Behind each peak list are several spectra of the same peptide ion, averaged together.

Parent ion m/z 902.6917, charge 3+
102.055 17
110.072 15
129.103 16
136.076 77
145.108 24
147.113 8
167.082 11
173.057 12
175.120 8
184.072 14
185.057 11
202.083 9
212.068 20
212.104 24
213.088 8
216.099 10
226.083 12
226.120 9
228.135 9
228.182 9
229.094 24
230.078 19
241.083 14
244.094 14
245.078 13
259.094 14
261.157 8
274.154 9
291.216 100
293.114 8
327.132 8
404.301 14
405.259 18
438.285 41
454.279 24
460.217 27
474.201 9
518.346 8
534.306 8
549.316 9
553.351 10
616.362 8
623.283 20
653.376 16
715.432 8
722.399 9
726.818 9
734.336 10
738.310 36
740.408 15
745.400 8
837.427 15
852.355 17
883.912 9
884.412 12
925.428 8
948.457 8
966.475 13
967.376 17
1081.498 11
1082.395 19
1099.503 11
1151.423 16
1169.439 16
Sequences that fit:
  [iTRAQ4plex]-EGEYDNDDSPNFDEDS[Phospho]SQFK[iTRAQ4plex]: 75%
  [iTRAQ4plex]-EGEYDNDDS[Phospho]PNFDEDSSQFK[iTRAQ4plex]: 25%
These differ only in where the modification sits.
Peak assignments, assuming the first: 102.06 -> imm E; 136.08 -> imm Y; 145.11 -> cleaved tag; 202.08 -> int DN-CO; 212.10 -> int PN; 216.10 -> int SQ; 230.08 -> int DN; 245.08 -> int DE; 274.15 -> b(1)+; 291.22 -> y(1)+; 293.11 -> int EY; 438.29 -> y(2)+; 460.22 -> b(3)+; 474.20 -> int PNFD; 549.32 -> y(3)-NH3+; 623.28 -> b(4)+; 653.38 -> y(4)+; 722.40 -> y(5)-H3PO4+; 738.31 -> b(5)+; 837.43 -> y(6)-H3PO4+; 852.36 -> b(6)+; 966.48 -> y(7)-H3PO4+; 967.38 -> b(7)+; 1081.50 -> y(8)-H3PO4+; 1082.40 -> b(8)+; 1151.42 -> b(9)-H2O+; 1169.44 -> b(9)+

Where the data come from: The sample originates from Plasmodium falciparum. Fragmentation = HCD.